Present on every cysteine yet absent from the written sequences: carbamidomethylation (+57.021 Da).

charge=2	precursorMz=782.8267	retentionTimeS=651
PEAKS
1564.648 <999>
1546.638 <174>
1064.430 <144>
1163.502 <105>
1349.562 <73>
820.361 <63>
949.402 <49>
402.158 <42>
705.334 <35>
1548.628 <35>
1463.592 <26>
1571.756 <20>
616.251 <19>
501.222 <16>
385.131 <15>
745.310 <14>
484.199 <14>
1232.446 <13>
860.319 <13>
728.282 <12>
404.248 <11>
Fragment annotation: 404.248 y4 | 705.334 y7 +GDE | 820.361 y8 +D | 949.402 y9 +E | 1064.430 y10 +D | 1163.502 y11 +V | 1349.562 y13 +GE | 1463.592 y14 +N | 402.158 b4 | 501.222 b5 +V | 616.251 b6 +D | 860.319 b8 +ED | 1232.446 b12 | 385.131 b4-NH3 | 484.199 b5-NH3 | 1564.648 p
Ranking: {"TNGEVDEDGDEAVSK": "firm, 99%"}
Modified residues: none; Calculated mass: 1563.6536 Da; Mass error: -9.4 ppm; Intensity explained: 87%; Backbone bonds with an ion: 9 of 14; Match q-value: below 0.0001; Organism: Periconia digitata; Precursor neutral mass: 1563.639 Da; Order taken from the database: G3-E4, G9-E11, V13-K15

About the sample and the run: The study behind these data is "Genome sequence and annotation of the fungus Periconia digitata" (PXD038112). The sample material stems from Periconia digitata. The sample: strain: Y3 (CNCM I-4278); material: mycelium. The proteins had been digested by trypsin. Tandem mass spectra were obtained on timsTOF Pro.